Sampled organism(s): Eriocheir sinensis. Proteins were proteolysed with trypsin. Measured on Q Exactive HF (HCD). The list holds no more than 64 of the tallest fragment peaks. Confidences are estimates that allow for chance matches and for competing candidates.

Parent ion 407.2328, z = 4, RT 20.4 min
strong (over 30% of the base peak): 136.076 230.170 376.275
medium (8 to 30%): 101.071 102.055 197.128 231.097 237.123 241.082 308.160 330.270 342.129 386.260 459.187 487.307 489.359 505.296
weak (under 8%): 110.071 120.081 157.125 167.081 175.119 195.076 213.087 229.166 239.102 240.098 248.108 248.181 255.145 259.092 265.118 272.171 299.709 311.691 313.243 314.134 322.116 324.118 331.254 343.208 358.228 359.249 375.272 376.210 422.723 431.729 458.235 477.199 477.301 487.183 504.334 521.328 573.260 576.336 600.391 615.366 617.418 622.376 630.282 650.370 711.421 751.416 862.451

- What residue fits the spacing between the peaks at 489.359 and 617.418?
  Between the peaks lies a gap of 128.059, matching glutamine (Q), for which the residue mass is 128.059.

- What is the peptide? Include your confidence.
  EETYK(tmt)EQIK(tmt)
Confidence in the match: 98%

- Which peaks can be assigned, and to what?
  101.07: imm. Q, 102.06: a_1, 136.08: imm. Y, 230.17: whole tag, 231.10: a_2, 237.12: internal-TY-CO, 241.08: b_2-H2O, 259.09: b_2, 265.12: internal-TY, 342.13: b_3-H2O, 359.25: y_1-NH3, 376.28: y_1, 431.73: b_5-H2O 2+, 487.31: internal-K(tmt)E, 489.36: y_2, 521.33: internal-YK(tmt), 600.39: y_3-NH3, 615.37: internal-K(tmt)EQ, 617.42: y_3, 622.38: internal-TYK(tmt), 650.37: internal-YK(tmt)E, 751.42: internal-ETYK(tmt), 862.45: b_5-H2O

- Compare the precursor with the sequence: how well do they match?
  Expected m/z 407.2342; deviation -3.5 ppm.

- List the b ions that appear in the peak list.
  b2.